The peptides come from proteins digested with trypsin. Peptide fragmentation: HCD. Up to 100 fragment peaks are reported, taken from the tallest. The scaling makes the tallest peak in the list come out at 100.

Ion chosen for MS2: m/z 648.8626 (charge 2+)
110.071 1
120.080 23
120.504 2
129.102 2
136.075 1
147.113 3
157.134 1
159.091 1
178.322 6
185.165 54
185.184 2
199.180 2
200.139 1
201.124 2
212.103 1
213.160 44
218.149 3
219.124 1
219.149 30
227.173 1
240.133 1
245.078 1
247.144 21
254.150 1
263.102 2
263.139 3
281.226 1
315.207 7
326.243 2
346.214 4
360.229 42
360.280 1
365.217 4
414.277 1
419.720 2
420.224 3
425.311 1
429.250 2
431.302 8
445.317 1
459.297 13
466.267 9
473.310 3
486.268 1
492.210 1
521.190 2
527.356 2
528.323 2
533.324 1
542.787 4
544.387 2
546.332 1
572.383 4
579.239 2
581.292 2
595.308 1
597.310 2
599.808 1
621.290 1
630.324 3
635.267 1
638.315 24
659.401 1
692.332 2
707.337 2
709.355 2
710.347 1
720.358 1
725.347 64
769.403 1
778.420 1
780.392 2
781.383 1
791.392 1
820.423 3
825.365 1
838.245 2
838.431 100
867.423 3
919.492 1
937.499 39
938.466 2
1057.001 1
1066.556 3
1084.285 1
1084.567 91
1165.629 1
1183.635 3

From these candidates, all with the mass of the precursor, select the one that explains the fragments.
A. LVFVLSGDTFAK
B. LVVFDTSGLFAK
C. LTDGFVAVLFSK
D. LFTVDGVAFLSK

Best fit: A

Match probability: 99%
Ion assignments: y1 (147.113) | y2 (218.149) | y3 (365.217) | y4 (466.267) | y5 (581.292) | y6 (638.315) | y7 (725.347) | y8 (838.431) | y8 2+ (419.720) | y9 (937.499) | y10 (1084.567) | y10 2+ (542.787) | y11 (1183.635) | b2 (213.160) | b3 (360.229) | b4 (459.297) | b5 (572.383) | y1-H2O (129.102) | y2-H2O (200.139) | y2-NH3 (201.124) | y6-NH3 (621.290) | y7-H2O (707.337) | y8-H2O (820.423) | y9-H2O (919.492) | y10-H2O (1066.556) | y11-H2O (1165.629) | a2 (185.165) | a4 (431.302) | a5 (544.387) | internal-VF-CO (219.149) | internal-VF (247.144) | internal-VFV (346.214) | imm. F (120.080)